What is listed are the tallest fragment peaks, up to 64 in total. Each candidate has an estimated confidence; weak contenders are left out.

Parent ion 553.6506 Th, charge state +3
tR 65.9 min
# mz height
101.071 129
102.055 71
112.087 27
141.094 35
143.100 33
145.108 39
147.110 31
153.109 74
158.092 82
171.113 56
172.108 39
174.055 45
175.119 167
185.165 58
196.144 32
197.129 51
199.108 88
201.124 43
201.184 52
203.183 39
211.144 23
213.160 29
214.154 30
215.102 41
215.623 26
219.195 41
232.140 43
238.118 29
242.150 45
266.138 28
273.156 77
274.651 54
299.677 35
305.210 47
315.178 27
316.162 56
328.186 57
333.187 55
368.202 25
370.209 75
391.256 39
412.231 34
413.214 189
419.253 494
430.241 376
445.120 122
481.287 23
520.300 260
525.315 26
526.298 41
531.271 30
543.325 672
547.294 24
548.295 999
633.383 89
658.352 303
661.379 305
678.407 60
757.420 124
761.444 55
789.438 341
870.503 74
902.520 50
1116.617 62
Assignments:
- b(2)+, 548.295
- y(5)+, 543.325
- b(1)+, 419.253
- y(4)+, 430.241
- b(4)+, 789.438
- b(3)+, 661.379
- y(6)+, 658.352
- a(2)+, 520.300
- y(4)-NH3+, 413.214
- y(1)+, 175.119
- Imm-Q, 101.071
- y(7)+, 757.420
- a(3)+, 633.383
- internal-PT, 199.108
- y(1)-NH3+, 158.092
- y(7)-H2O++, 370.209
- y(8)+, 870.503
- Imm-E, 102.055
- b(7)+, 1116.617
- internal-LV-CO, 185.165
- internal-LVD, 328.186
- y(3)-NH3+, 316.162
- internal-PT-CO, 171.113
- a(4)+, 761.444
- y(3)+, 333.187
- b(5)+, 902.520
- whole tag, 305.210
- internal-LQ, 242.150
- y(2)+, 232.140
- internal-VD, 215.102
- y(5)-NH3+, 526.298
- a(1)+, 391.256
- y(4)-H2O+, 412.231
- internal-LQ-CO, 214.154
- b(2)-NH3+, 531.271
- internal-LV, 213.160
- Imm-R-NH3, 112.087
- y(3)-H2O+, 315.178
- y(4)++, 215.623
- y(5)-H2O+, 525.315
- internal-LP, 211.144
Rank 1: (+304.21)-NELQLVDLPTGR - secure, 99%
PTMs: an iTRAQ 8-plex tag on the N-terminus; Chemical formula: C65[13C]7H123N20[15N]O23; Monoisotopic mass: 1657.9306 Da; Precursor mass error: -0.4 ppm; Share of listed intensity explained: 85%; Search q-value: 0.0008; Neutral mass: 1657.930 Da

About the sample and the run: Sample organism: Rattus rattus. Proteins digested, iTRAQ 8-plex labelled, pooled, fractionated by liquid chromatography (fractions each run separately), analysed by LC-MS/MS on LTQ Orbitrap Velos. Digested with trypsin. Acquired on LTQ Orbitrap Velos with HCD.